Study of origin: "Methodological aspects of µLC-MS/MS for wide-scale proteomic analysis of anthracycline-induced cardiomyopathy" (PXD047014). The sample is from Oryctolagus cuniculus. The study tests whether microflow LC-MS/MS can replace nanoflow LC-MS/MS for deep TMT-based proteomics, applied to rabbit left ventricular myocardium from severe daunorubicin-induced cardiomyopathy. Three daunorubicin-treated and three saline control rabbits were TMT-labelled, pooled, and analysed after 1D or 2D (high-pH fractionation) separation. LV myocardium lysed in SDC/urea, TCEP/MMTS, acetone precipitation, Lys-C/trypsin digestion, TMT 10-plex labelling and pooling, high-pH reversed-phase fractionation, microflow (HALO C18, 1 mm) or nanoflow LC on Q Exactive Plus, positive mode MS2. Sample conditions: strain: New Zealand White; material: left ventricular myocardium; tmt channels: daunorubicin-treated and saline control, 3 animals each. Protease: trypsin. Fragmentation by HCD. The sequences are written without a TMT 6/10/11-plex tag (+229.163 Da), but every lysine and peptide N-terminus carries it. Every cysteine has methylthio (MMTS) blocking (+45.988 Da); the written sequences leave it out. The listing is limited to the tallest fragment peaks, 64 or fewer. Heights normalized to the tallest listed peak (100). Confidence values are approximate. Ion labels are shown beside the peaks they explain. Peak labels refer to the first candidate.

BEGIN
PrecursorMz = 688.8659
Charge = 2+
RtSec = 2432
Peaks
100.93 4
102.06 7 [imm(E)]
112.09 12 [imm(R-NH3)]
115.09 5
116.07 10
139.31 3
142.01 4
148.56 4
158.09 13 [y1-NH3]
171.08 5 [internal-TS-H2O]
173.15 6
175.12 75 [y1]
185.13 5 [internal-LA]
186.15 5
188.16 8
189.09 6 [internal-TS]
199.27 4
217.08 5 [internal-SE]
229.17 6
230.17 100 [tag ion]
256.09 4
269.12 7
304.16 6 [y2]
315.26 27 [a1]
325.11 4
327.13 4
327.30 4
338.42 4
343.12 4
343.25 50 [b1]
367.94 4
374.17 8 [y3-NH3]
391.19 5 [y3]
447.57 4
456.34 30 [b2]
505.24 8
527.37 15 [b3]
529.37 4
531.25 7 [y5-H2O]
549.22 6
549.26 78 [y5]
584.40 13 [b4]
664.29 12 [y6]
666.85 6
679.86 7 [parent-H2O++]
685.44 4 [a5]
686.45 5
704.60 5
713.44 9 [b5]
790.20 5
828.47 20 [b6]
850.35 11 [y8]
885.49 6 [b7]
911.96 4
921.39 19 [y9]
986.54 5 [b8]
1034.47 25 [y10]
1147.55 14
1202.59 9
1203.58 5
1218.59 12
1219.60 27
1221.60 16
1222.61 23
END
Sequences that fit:
#1 LLAGEDGTSER, confident, 99%
Modified residues: only the fixed ones
Formula: C54[13C]4H98N15[15N]O22
Monoisotopic mass: 1375.7146 Da
Mass error: +1.9 ppm
Matched intensity: 70%
Bond coverage: 10 of 10
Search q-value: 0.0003
Neutral mass: 1375.717 Da
Stretches of unproven order: none